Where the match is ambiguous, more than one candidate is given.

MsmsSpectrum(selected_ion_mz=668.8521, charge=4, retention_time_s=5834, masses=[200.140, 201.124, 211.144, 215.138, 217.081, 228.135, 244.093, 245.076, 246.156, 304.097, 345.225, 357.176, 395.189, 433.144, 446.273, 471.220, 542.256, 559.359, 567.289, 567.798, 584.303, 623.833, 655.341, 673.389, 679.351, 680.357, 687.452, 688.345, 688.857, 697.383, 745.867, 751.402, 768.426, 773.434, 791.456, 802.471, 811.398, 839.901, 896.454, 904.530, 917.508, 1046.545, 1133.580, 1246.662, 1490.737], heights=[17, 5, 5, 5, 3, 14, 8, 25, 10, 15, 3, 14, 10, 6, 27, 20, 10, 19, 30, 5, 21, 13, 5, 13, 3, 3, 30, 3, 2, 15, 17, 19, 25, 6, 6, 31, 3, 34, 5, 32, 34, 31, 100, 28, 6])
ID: NLQDIIAILGMDELSEDDKLTVAR
Certainty: confident
Chemical formula: C114H194N30O41S; Matched intensity: 86%; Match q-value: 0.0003; Observed mass: 2671.379 Da
Explained peaks: 200.140 [a2]; 201.124 [LS internal]; 215.138 [LT internal]; 217.081 [SE internal]; 228.135 [b2]; 244.093 [QD internal]; 245.076 [DE internal]; 246.156 [y2]; 304.097 [GMD internal]; 345.225 [y3]; 357.176 [LQD internal]; 446.273 [y4]; 471.220 [b4]; 559.359 [y5]; 567.289 [y10++]; 584.303 [b5]; 623.833 [y11++]; 679.351 [y12-H2O++]; 680.357 [b6-NH3]; 687.452 [y6]; 697.383 [b6]; 745.867 [y13++]; 751.402 [b7-NH3]; 768.426 [b7]; 802.471 [y7]; 811.398 [y14++]; 839.901 [y15++]; 896.454 [y16++]; 917.508 [y8]; 1046.545 [y9]; 1133.580 [y10]; 1246.662 [y11]; 1490.737 [y13]

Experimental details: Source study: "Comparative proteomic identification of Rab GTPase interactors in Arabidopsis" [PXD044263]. Species sampled: Arabidopsis thaliana. The digestion used trypsin. Instrument for these spectra: Q Exactive.